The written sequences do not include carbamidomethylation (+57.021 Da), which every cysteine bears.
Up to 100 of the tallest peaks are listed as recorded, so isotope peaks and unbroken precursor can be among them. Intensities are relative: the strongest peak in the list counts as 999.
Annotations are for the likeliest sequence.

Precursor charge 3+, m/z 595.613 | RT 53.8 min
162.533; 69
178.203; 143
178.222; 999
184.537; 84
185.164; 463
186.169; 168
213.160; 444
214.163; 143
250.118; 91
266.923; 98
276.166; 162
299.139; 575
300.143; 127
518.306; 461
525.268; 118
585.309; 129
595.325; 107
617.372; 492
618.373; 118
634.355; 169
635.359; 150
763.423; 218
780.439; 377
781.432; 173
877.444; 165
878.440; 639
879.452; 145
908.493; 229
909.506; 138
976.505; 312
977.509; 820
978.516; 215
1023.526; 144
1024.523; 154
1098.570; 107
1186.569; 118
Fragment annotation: 276.166: y(2) | 518.306: y(3) | 617.372: y(4) | 780.439: y(5) | 908.493: y(6) | 1023.526: y(7) | 1186.569: y(8) | 763.423: y(5)-NH3 | 299.139: a(2) | 300.143: a(2) iso1 | 618.373: y(4) iso1 | 1024.523: y(7) iso1
Rank 1: YYTGNYDQYVK(+114.04)TR
Estimated confidence: 0.99
Close rivals: none close
Modified residues: a diglycine remnant of ubiquitin on K11 | Formula: C80H113N21O26 | Bonds covered: 7 of 12 | Protein match: ATP-binding cassette sub-family F member 2 (ABCF2, Q9UG63) | Organism: Homo sapiens

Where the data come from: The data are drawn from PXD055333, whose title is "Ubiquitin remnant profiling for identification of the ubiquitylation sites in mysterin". Origin (species): Homo sapiens. Experimental condition: strain: HEK293T; material: cells; genotype: mysterin RZ finger mutant (H4509A) overexpression; extract: K-ε-GG ubiquitin remnant peptide enrichment. Proteins were cut into peptides with trypsin. Instrument and fragmentation method: Orbitrap Fusion Lumos, HCD.